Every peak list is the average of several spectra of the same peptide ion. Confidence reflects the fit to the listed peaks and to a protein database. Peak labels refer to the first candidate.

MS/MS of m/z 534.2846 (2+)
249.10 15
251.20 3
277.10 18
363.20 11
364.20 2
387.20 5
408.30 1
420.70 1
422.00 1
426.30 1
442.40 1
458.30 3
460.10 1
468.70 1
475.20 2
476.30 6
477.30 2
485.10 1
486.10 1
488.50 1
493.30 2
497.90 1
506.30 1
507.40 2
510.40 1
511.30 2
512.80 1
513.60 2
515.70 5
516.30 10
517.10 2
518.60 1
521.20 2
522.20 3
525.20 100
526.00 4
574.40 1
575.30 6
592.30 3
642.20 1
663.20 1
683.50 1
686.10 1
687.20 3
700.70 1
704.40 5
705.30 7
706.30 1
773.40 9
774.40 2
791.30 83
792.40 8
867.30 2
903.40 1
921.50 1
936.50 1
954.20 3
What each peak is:
363.20,y(3) +SEK
476.30,y(4) +I
575.30,y(5) +V
704.40,y(6) +E
791.30,y(7) +S
277.10,b(2) +LY
592.30,b(5) +SEV
705.30,b(6) +I
792.40,b(7) +S
458.30,y(4)-H2O
773.40,y(7)-H2O
387.20,y(7)-H2O²⁺
249.10,a(2)
525.20,precursor-H2O²⁺
477.30,y(4) M+1
706.30,b(6) M+1
Proposed peptide: LYSEVISEK
Certainty: very strong, 99%
Elemental formula: C48H78N10O17
Monoisotopic mass: 1066.5546 Da
Share of listed intensity explained: 78%
From protein: Glycerol-3-phosphate dehydrogenase [NAD(+)] 1 (gpd1, P21696)

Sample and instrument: Species: Schizosaccharomyces pombe. Fragmentation was done with CID. Low-resolution MS/MS; allow 0.5 m/z on fragment masses.